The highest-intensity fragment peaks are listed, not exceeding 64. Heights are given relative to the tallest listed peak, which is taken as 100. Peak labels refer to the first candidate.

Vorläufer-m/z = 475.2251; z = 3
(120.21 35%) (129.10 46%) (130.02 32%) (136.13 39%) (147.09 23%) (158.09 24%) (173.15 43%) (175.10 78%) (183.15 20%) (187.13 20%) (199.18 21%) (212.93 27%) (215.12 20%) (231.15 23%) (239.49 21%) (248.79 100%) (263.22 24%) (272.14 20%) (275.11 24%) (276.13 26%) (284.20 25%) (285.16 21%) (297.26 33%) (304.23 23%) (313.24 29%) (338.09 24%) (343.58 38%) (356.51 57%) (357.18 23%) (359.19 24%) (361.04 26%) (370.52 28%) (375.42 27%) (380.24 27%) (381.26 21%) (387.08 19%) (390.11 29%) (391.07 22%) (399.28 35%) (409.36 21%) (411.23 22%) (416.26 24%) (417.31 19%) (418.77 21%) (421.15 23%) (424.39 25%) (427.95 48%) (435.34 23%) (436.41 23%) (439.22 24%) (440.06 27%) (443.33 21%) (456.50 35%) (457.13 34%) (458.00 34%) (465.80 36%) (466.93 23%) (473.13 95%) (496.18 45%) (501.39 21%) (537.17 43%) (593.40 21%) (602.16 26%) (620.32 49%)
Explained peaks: 120.21: immonium F, 175.10: y1, 248.79: b4++, 276.13: y2, 297.26: b5++, 416.26: y7++, 473.13: b8++, 496.18: b4, 501.39: b9++, 537.17: y5
Candidate: SHRDPFFGGM[Oxidation]TR (99%)
Mods: oxidation on M10; Elemental formula: C61H90N20O18S; Explained intensity: 25%; Bonds covered: 7 of 11; Protein: HCLS1-associated protein X-1 (Hax1, Q7TSE9); Location: 18-29; Protein's organism: Rattus norvegicus; Measured neutral mass: 1422.653 Da; Residues whose order the peaks leave open: S1-D4

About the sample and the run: Sample: Rattus norvegicus. Sample details: strain: Sprague Dawley; material: ventral tegmental area tissue; extract: RIPA lysate, SDS-PAGE in-gel trypsin digest. Instrument used: Orbitrap Fusion Lumos. Expect fragment mass errors of up to 0.5 m/z.